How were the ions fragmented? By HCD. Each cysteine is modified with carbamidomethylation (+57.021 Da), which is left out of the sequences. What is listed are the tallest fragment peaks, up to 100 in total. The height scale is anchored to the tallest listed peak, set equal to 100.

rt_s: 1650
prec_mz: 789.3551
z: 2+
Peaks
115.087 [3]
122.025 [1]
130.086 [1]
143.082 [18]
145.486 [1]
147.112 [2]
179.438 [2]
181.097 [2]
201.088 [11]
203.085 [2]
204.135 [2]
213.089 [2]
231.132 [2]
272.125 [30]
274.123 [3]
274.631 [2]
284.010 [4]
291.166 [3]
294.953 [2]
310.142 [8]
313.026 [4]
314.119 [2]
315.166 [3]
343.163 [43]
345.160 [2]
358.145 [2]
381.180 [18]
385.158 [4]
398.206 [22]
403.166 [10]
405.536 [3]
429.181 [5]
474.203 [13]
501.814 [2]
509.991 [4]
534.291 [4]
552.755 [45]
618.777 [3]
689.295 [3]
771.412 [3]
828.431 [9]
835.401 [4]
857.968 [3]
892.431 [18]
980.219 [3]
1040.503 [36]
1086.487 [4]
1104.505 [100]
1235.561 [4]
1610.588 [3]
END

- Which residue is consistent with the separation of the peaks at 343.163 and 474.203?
  They sit 131.040 apart, and that matches methionine (M) (residue mass 131.040).

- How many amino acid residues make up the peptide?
  Residues: 17.

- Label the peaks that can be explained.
  147.112 -> y1 +K, 204.135 -> y2 +G, 291.166 -> y3 +S, 534.291 -> y6 +TAA, 835.401 -> y9 +PGM[+15.9949], 892.431 -> y10 +G, 1104.505 -> y12 +PD, 552.755 -> y12++, 143.082 -> b2 +AA, 272.125 -> b3 +E, 343.163 -> b4 +A, 474.203 -> b5 +M, 130.086 -> y1-NH3, 1040.503 -> y12-CH4SO, 1086.487 -> y12-H2O, 115.087 -> a2, 315.166 -> a4, 201.088 -> int AE, 203.085 -> int AM, 213.089 -> int PD, 403.166 -> int AEAM, 429.181 -> int EAMP

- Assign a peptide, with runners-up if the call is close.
  AAEAMPDGPGM[+15.9949]TAASGK
Confidence: 0.99
Also possible: none in contention